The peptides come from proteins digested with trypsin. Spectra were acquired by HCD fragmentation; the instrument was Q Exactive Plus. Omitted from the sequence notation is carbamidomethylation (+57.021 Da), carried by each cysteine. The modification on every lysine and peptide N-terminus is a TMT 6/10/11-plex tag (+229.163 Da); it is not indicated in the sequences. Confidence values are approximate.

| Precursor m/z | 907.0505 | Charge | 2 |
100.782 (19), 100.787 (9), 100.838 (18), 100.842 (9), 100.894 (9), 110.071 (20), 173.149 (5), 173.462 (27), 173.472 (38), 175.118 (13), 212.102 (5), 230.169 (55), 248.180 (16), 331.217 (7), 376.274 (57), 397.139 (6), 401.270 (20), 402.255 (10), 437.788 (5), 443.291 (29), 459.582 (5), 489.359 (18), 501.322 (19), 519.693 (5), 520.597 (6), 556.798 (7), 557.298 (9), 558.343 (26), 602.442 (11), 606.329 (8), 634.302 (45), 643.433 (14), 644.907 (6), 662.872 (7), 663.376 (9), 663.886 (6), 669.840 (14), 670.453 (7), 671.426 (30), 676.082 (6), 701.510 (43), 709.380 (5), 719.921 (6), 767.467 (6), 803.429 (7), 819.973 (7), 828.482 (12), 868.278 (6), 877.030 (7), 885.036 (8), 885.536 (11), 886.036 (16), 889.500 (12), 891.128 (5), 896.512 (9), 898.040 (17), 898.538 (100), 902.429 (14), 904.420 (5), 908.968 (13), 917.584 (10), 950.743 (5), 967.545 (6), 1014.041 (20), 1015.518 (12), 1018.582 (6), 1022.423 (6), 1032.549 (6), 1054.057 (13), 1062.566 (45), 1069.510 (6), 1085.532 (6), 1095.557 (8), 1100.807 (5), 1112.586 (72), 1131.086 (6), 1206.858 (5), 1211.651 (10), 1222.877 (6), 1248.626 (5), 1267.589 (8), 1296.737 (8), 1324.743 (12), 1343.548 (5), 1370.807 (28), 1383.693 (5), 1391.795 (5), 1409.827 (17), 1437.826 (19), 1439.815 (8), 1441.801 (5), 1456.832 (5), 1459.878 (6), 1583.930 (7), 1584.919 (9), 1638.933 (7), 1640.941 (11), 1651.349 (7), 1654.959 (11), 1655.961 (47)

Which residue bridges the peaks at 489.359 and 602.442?
Peak-to-peak difference 113.083; matches leucine or isoleucine (L/I), residue mass 113.084.

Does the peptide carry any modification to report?
Modifications to report: none.

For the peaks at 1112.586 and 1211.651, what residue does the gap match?
Subtraction gives 99.065, which matches the residue mass of valine (V) (99.068).

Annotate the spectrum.
230.169 tag ion | 376.274 y1+ | 443.291 b2+ | 489.359 y2+ | 556.798 b8++ | 557.298 b8++ isotope | 602.442 y3+ | 606.329 b9++ | 662.872 b10++ | 663.376 b10++ isotope | 701.510 y4+ | 767.467 b5+ | 896.512 b6+ | 898.040 precursor-H2O++ | 898.538 precursor-NH3++ | 917.584 y6+ | 1095.557 b8-NH3+ | 1112.586 b8+ | 1211.651 b9+ | 1296.737 a10+ | 1324.743 b10+ | 1370.807 y10+ | 1409.827 a11+ | 1437.826 b11+

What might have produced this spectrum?
GRPINETDVLIK
Chance of being right: 0.99
Other possibilities: -

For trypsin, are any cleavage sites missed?
Count: 0.

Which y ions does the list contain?
y1, y2, y3, y4, y6 and y10.

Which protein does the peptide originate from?
RNA polymerase Rpb4/RPC9 core domain-containing protein (CTHT_0010170, G0S0I8, Chaetomium thermophilum), residues 58 to 69.